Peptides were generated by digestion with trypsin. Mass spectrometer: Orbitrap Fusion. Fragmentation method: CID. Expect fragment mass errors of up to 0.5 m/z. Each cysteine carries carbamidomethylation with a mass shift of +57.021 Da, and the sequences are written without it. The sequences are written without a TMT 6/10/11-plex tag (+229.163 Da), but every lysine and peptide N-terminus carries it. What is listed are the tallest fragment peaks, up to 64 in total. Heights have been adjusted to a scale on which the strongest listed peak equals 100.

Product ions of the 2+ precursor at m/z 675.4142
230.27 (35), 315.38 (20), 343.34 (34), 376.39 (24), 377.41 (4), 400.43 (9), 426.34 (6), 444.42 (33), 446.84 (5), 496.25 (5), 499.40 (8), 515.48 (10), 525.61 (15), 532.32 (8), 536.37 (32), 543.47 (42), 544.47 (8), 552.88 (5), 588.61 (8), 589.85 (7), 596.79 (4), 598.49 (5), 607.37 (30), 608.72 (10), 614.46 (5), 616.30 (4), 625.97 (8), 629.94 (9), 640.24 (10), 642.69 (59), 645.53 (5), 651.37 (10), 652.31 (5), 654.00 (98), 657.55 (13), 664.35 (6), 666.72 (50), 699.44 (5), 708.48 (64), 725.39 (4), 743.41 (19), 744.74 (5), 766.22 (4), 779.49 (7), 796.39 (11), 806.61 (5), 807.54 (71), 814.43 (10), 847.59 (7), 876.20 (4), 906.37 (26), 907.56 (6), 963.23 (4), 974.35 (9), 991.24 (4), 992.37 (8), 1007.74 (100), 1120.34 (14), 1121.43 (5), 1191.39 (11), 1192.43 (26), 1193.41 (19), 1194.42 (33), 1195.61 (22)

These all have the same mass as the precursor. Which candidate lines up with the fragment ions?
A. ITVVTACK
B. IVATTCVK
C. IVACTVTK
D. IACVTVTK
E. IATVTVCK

ITVVTACK, labeled A. Matched b and y ions stand at 14 for A, 5 for B, 4 for C, 4 for D and 8 for E.

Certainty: secure, 99%
Annotation:
* 315.38 = a1
* 343.34 = b1
* 376.39 = y1
* 377.41 = y1 13C
* 426.34 = b2-18
* 444.42 = b2
* 515.48 = a3
* 536.37 = y2
* 543.47 = b3
* 544.47 = b3 13C
* 607.37 = y3
* 614.46 = a4
* 666.72 = p-18^2
* 708.48 = y4
* 807.54 = y5
* 1007.74 = y7